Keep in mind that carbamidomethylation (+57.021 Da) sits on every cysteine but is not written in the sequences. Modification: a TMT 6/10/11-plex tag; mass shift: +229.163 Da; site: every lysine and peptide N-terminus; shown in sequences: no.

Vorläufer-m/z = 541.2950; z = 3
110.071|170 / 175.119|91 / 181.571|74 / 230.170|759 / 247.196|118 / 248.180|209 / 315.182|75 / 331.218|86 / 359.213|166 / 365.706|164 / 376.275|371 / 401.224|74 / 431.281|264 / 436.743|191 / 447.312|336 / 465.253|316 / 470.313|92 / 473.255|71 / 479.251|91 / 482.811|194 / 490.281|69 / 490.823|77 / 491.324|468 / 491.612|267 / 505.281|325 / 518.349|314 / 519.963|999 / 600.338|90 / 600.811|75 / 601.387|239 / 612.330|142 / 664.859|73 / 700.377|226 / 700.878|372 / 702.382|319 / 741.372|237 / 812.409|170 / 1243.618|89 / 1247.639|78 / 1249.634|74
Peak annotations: 376.275: y_1+ | 447.312: y_2+ | 518.349: y_3+ | 359.213: b_1+ | 473.255: b_2+ | 315.182: b_3++ | 479.251: b_6++ | 601.387: y_4-CH4SO+ | 612.330: b_3-NH3+ | 741.372: b_4-NH3+ | 812.409: b_5-NH3+ | 331.218: a_1+ | 519.963: parent-CH4SO+++ | 230.170: intact tag
Leading candidate: ENREAQM(+15.99)AAK (confidence 99%)
Mass error: -1.7 ppm
Organism: Mus musculus
Residues the ladder does not order: E4-Q6

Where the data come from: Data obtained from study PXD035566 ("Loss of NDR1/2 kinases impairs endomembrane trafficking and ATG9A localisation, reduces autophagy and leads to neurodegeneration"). The biological material was derived from Mus musculus. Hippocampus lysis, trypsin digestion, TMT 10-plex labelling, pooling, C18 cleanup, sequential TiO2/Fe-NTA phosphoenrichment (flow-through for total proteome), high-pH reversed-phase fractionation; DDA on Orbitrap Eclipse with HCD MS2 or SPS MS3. Sample conditions: strain: C57BL/6J background; material: hippocampus; time: postnatal day 20; extract: total proteome (phospho-enrichment flow-through), high-pH reversed-phase fraction; tmt mix: 5 control and 5 Ndr1/2 double knockout hippocampi; fraction: high-pH fraction 4. Digestion: trypsin. Instrument = Orbitrap Eclipse; fragmentation = HCD.